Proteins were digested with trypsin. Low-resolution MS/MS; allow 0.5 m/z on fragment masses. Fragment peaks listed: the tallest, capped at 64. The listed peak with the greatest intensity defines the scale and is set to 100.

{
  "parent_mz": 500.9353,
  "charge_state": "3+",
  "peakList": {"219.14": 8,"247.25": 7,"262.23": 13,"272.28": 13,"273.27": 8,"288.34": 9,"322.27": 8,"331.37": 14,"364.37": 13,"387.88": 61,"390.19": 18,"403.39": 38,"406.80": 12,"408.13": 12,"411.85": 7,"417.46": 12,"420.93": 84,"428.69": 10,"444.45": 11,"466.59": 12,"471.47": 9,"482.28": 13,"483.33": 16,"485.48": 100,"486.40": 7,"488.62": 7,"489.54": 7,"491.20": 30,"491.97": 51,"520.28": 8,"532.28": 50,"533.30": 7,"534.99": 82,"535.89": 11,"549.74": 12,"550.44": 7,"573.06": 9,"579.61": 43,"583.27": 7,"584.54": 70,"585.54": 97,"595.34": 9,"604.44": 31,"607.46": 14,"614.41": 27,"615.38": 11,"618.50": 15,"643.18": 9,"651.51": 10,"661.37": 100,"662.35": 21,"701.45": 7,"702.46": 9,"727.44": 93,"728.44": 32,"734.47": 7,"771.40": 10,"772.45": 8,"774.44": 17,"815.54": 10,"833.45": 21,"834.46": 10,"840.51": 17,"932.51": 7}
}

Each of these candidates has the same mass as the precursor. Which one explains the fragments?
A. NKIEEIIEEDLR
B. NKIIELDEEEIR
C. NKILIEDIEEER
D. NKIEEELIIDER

A = NKIEEIIEEDLR. Matched b and y ions: 17 for A, 5 for B, 2 for C and 6 for D.

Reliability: 0.99
Fragment assignments: 288.34 y2; 331.37 y5(2+); 364.37 b6(2+); 387.88 y6(2+); 403.39 y3; 411.85 b7-H2O(2+); 420.93 b7(2+); 444.45 y7(2+); 485.48 b8(2+); 532.28 y4; 533.30 y4 iso1; 549.74 b9(2+); 607.46 b10(2+); 614.41 b5; 615.38 b5 iso1; 661.37 y5; 662.35 y5 iso1; 727.44 b6; 728.44 b6 iso1; 774.44 y6; 840.51 b7